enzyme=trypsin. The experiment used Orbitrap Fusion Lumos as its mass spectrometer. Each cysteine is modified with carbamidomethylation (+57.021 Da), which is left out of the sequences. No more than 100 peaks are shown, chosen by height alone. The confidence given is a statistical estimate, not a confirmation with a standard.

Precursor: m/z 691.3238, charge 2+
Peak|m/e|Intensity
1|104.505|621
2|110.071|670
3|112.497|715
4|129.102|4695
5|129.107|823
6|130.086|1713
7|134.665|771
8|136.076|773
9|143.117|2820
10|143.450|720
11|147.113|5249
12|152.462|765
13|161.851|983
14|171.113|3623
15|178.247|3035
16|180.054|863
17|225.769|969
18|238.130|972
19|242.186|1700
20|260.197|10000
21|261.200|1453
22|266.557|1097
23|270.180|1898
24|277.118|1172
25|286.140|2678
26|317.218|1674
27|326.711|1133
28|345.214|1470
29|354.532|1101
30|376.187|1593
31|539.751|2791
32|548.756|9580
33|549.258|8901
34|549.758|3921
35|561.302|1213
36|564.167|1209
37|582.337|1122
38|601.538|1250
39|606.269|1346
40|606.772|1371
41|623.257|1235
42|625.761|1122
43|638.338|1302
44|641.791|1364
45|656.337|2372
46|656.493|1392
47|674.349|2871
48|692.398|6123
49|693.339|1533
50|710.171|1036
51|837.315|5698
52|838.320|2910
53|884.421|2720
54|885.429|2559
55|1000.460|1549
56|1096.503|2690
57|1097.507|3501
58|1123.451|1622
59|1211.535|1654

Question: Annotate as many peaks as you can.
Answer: 110.07 is Imm-H, 129.10 is y1-H2O+, 130.09 is y1-NH3+, 143.12 is a2+, 147.11 is y1+, 171.11 is b2+, 242.19 is y2-H2O+, 260.20 is y2+, 261.20 is y2+ isotope, 286.14 is b3+, 539.75 is y9-H2O++, 548.76 is y9++, 549.26 is y9++ isotope, 549.76 is y9++ 2nd isotope, 561.30 is y4+, 606.27 is y10++, 606.77 is y10++ isotope, 641.79 is y11++, 884.42 is y7+, 885.43 is y7+ isotope, 1096.50 is y9+, 1097.51 is y9+ isotope, 1211.54 is y10+

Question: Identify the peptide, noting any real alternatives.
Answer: VADPDGHEWDLK
Assignment confidence: 99%

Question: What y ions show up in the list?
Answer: y1, y2, y4, y7, y9, y10 and y11.

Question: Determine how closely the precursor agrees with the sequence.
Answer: The error is +1.5 ppm, given a calculated m/z of 691.3228.

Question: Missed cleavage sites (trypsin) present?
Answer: None were missed.

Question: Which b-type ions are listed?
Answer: b2 and b3.